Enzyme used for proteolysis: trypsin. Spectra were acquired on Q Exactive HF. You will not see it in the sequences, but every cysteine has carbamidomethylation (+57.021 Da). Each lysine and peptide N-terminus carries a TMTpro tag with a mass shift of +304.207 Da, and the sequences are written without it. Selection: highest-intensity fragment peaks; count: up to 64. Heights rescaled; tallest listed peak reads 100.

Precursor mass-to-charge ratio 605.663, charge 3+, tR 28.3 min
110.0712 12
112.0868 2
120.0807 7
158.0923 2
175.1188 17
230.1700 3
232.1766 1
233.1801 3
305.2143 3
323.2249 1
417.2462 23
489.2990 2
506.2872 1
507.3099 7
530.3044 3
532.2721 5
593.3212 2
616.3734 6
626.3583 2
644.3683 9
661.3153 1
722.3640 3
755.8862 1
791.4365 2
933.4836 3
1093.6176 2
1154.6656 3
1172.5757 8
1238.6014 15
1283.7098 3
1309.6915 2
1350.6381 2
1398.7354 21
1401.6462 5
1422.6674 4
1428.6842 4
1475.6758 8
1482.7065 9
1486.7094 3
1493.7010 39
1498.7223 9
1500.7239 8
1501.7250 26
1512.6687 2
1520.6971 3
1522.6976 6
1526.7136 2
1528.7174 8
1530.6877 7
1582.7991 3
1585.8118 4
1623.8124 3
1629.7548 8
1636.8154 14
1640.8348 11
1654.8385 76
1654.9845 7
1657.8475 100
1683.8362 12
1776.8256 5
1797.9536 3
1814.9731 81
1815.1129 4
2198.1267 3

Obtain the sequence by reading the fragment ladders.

For precursor m/z 605.663 and charge 3+: neutral mass 1813.967 Da.

y ladder (C-terminus first), start = water + proton (19.018):
y1 175.1188: +156.1010 = R
y3 417.2462: +242.1274 = possibly E + L/I (order not shown)
y4 532.2721: +115.0259 = D
y5 661.3153: +129.0432 = E
y6 1093.6176: +432.3023 = K(+304.21)
y8 1309.6915: +216.0739 = possibly D + T, or E + S (order not shown)
Interval from the last y ion to the full peptide (MH+): 505.28 = possibly N + S, after taking off the terminal +304.21 (order not shown)

b ladder (N-terminus first), start = proton (1.007):
b2 506.2872: +505.2799 = possibly N + S, after taking off the terminal +304.21 (order not shown)
b3 593.3212: +87.0340 = S
b4 722.3640: +129.0428 = E
b5 1154.6656: +432.3016 = K(+304.21)
b6 1283.7098: +129.0442 = E
b7 1398.7354: +115.0256 = D
Going from the last b ion to the whole peptide (MH+ minus water): 398.23 = residues left unassigned

Result: {505.2799}SEKED{242.1274}R, incomplete where a mass is shown.

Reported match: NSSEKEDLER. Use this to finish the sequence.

505.2799: (tmtpro)-NS, 505.282 by calculation
242.1274: LE, 242.127 by calculation
Total: 1813.967 Da calculated, 1813.967 Da from the precursor.

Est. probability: 0.99
Assignments:
immonium R-NH3: 112.0868
y1-NH3: 158.0923
y1: 175.1188
tag ion: 305.2143
y3: 417.2462
b2: 506.2872
y4: 532.2721
b3: 593.3212
y5: 661.3153
b4: 722.3640
y6: 1093.6176
b5: 1154.6656
b6: 1283.7098
y8: 1309.6915
b7: 1398.7354
prec: 1814.9731